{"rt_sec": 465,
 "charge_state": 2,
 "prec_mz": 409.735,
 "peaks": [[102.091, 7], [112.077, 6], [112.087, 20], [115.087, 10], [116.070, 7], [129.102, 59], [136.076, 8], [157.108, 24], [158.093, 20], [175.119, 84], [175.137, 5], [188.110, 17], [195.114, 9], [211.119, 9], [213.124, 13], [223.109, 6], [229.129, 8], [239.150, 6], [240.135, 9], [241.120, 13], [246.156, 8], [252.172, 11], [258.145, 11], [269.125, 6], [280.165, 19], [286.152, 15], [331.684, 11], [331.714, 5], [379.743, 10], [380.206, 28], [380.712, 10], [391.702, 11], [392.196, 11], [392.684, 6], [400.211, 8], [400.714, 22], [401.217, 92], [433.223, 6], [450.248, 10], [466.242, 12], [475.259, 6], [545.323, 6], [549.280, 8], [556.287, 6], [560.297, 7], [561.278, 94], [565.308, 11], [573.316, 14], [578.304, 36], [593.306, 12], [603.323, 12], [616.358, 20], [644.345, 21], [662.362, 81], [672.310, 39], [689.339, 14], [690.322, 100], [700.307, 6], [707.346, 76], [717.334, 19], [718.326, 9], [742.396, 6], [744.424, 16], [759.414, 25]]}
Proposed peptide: RPVGYAR (98%)
Formula: C36H59N13O9; Calculated mass: 817.4559 Da; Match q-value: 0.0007; Protein: Amidohydrolase (Amuc_1688, B2UM62); Taxon: Akkermansia muciniphila; Observed mass: 817.455 Da; Residues the ladder does not order: G4-Y5
Peak annotations:
401.217,precursor-NH3++
175.119,y1
662.362,y6
157.108,y1-H2O
644.345,b6
616.358,a6
112.087,R-NH3 immonium
158.093,y1-NH3
573.316,b5
466.242,y4
565.308,y5
331.684,y6++
392.196,y3-NH3
229.129,y2-NH3
246.156,y2
136.076,Y immonium
545.323,a5
556.287,b5-NH3

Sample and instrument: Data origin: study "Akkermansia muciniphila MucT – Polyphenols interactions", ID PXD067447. The sample originates from Akkermansia muciniphila ATCC BAA-835. Conditions of this sample: strain: MucT (ATCC BAA-835); material: cells; medium: basal medium; treatment: vehicle control; time: 21 h. Digestion was done with trypsin. The instrument was Orbitrap Exploris 480, and the fragmentation method was HCD.